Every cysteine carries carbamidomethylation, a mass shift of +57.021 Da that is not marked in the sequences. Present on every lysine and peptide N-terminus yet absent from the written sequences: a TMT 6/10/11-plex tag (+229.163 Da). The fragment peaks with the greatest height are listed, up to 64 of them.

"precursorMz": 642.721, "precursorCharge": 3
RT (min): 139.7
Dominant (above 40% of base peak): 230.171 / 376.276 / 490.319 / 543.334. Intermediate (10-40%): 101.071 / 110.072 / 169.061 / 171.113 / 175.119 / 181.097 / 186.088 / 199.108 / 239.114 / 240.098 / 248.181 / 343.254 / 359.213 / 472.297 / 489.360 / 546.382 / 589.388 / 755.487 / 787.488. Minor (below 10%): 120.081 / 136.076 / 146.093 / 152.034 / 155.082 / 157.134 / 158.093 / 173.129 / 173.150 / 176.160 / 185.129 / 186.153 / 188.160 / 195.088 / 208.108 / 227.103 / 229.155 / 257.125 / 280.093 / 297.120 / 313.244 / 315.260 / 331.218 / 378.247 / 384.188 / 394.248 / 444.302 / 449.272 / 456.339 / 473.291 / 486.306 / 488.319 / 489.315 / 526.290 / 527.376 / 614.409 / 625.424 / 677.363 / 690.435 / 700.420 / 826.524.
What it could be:
* ELAVIAGQQPTVNK: 99%
Modifications: only the fixed ones
Elemental formula: C80[13C]8H150N20[15N]2O25
Calculated monoisotopic mass: 1925.1352 Da
Backbone bonds with an ion: 10 of 13
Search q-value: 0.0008
Protein: Large ribosomal subunit protein uL5c (rpl5, Q4G355)
Location: 57-70
Organism: Emiliania huxleyi
Measured neutral mass: 1925.141 Da
Residues the ladder does not order: V4-I5, G7-Q9
Annotation: 101.07 (imm. Q), 230.17 (tag ion), 257.13 (internal-AGQ), 331.22 (a(1)), 359.21 (b(1)), 376.28 (y(1)), 394.25 (y(5)(2+)), 444.30 (a(2)), 449.27 (y(6)-H2O(2+)), 472.30 (b(2)), 473.29 (y(2)-NH3), 490.32 (y(2)), 543.33 (b(3)), 589.39 (y(3)), 690.44 (y(4)), 755.49 (b(5)), 787.49 (y(5)), 826.52 (b(6))

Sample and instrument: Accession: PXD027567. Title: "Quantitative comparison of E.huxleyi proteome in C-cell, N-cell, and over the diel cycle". The sample material stems from Emiliania huxleyi. Digestion protease: trypsin. Run on Q Exactive HF, fragmented with HCD.